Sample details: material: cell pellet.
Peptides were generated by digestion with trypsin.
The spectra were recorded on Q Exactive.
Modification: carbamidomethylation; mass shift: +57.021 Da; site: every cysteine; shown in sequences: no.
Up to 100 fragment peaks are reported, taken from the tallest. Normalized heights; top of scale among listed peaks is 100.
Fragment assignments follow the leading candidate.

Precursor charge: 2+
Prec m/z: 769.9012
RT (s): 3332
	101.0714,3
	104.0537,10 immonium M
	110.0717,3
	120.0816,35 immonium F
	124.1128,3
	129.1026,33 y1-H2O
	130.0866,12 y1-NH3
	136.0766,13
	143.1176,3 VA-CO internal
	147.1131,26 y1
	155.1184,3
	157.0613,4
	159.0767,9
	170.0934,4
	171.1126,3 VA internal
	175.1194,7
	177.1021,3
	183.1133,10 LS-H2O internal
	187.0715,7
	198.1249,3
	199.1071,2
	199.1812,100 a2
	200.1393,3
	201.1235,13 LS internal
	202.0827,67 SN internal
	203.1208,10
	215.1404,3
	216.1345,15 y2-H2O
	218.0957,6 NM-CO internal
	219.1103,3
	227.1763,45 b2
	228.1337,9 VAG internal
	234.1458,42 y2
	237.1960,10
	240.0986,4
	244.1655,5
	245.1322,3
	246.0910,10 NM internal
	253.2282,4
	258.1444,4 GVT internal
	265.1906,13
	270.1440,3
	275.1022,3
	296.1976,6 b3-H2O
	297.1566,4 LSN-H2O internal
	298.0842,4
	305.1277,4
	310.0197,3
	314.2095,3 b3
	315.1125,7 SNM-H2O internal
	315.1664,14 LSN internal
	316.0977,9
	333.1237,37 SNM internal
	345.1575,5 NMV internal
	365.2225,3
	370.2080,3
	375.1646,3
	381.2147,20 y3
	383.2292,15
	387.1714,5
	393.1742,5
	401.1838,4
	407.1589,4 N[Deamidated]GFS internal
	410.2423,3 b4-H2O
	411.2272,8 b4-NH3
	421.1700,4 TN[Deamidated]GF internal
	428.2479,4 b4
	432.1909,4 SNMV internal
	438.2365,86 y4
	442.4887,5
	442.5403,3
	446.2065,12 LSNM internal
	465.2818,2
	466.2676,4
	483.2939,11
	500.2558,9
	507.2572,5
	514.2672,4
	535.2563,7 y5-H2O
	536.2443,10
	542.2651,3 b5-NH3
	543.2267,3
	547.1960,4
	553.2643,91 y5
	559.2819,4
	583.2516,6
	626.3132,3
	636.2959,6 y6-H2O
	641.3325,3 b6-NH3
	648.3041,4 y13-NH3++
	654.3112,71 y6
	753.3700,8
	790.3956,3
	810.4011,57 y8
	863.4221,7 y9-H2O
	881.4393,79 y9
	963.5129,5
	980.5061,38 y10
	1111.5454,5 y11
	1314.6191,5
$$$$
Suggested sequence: LLSNMVAGVTN[Deamidated]GFSK
Confidence in the match: almost certain, 99%
Competing matches: none found
Calculated mass: 1537.7810 Da; Mass error: +4.4 ppm; Backbone bonds with an ion: 12 of 14; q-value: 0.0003